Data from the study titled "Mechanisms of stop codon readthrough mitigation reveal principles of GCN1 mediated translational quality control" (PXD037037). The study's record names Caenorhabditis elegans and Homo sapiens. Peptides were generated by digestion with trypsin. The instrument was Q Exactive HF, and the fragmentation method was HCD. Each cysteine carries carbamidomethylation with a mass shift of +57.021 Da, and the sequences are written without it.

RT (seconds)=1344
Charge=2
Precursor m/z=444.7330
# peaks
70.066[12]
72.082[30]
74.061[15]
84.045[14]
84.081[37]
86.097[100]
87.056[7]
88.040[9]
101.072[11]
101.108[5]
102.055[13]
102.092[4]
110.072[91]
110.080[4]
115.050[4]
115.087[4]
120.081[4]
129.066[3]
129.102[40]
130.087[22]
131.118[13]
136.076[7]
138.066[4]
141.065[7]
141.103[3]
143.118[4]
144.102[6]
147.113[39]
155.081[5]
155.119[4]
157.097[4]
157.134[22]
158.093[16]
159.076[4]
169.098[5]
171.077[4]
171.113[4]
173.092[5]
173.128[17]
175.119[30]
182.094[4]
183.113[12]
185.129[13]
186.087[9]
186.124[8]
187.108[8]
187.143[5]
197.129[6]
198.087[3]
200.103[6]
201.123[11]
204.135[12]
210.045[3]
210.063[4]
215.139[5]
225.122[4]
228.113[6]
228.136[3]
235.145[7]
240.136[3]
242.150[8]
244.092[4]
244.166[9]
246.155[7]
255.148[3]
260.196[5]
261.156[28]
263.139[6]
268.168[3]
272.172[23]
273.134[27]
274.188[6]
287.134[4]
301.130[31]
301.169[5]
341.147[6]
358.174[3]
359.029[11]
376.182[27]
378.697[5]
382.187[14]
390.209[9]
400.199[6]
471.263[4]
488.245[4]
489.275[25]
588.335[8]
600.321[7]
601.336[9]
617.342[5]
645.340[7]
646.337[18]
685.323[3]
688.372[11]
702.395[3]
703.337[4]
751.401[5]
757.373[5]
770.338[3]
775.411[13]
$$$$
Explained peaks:
86.097,Imm-L/I
110.072,Imm-H
129.102,y1-H2O
147.113,y1
84.081,Imm-K-NH3
301.130,b2
72.082,Imm-V
261.156,y3
273.134,a2
376.182,y4
130.087,y1-NH3
382.187,b3-H2O
204.135,y2
588.335,y6
187.108,y2-NH3
186.124,y2-H2O
235.145,internal YV-CO
87.056,internal GG-CO
136.076,Imm-Y
400.199,b3
263.139,internal YV
751.401,y7
101.108,Imm-K
115.050,internal GG
358.174,y4-H2O
685.323,b6
Shortlist:
#1 HYVLN(+0.98)GGK: high
Molecular formula: C40H61N11O12 | Monoisotopic mass: 887.4501 Da | Precursor mass error: +1.5 ppm | Bond coverage: 7 of 7 | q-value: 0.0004 | Protein: Very long-chain specific acyl-CoA dehydrogenase, mitochondrial (acdh-12, Q19057) | Residues: 209-216 | Organism: Caenorhabditis elegans | Observed mass: 887.451 Da